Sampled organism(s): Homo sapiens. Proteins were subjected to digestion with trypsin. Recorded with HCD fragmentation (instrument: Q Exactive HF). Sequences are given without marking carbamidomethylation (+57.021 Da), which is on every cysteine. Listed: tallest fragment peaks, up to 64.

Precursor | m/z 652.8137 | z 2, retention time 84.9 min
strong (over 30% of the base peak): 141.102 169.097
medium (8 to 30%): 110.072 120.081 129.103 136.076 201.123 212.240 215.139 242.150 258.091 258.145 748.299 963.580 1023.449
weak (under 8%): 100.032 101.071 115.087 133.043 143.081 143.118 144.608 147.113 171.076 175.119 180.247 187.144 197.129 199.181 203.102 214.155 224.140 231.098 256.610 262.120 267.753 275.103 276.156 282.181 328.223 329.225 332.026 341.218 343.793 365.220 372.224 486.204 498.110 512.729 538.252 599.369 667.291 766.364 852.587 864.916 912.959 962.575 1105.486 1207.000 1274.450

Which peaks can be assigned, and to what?
- 147.113: y1 +K
- 276.156: y2 +E
- 538.252: y4 +FD
- 667.291: y5 +E
- 766.364: y6 +V
- 1023.449: y8 +PC
- 169.097: b2 +PA
- 282.181: b3 +L
- 129.103: y1-18
- 258.145: y2-18
- 141.102: a2
- 258.091: internal-PC
- 486.204: internal-PCVE
- 748.299: internal-PCVEFD
- 120.081: immonium F
- 133.043: immonium C(cam)

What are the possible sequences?
PALPCVEFDEK
Certainty: 99%

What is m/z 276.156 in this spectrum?
The peak at m/z 276.156 is y2: the last 2 residues (EK), charge 1+.

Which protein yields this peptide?
Olfactomedin-like protein 3 (OLFML3, Q9NRN5), residues 102 to 112.

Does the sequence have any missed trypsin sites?
No, none.

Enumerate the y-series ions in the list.
y1, y2, y4, y5, y6 and y8.